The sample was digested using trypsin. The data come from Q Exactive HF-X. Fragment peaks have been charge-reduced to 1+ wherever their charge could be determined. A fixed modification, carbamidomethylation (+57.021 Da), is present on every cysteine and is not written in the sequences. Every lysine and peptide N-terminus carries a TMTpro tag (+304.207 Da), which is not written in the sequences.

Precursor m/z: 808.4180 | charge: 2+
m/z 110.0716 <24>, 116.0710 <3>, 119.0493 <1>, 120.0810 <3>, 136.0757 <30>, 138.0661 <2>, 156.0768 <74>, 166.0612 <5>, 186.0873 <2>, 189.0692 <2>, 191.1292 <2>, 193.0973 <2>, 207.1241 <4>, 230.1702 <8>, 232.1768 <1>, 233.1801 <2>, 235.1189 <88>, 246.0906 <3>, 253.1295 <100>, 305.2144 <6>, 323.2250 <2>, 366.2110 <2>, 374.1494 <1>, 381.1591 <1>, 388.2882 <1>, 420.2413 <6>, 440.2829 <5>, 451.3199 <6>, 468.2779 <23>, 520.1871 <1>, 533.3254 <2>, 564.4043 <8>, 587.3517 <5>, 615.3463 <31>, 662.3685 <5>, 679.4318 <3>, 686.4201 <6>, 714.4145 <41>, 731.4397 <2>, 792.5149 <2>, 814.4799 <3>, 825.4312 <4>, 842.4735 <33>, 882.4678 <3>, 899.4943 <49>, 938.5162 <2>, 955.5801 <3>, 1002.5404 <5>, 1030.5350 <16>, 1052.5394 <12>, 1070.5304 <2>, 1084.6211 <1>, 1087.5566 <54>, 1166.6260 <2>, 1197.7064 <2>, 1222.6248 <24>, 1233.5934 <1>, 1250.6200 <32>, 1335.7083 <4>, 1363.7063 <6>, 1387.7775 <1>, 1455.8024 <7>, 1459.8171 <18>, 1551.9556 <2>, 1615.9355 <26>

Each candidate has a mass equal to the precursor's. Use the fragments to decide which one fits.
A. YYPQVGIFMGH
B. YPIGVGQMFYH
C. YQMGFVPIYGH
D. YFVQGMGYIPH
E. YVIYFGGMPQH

D; YFVQGMGYIPH.

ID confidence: 0.99
Peak identities:
156.0768 → y1
253.1295 → y2
366.2110 → y3
468.2779 → b1
615.3463 → b2
714.4145 → b3
842.4735 → b4
899.4943 → b5
1030.5350 → b6
1087.5566 → b7
1250.6200 → b8
1363.7063 → b9
138.0661 → y1-H2O
235.1189 → y2-H2O
882.4678 → b5-NH3
1070.5304 → b7-NH3
1233.5934 → b8-NH3
440.2829 → a1
587.3517 → a2
686.4201 → a3
814.4799 → a4
1002.5404 → a6
1222.6248 → a8
1335.7083 → a9
186.0873 → internal-QG
189.0692 → internal-GM
246.0906 → internal-GMG
374.1494 → internal-QGMG
110.0716 → H immonium
120.0810 → F immonium
136.0757 → Y immonium
305.2144 → whole tag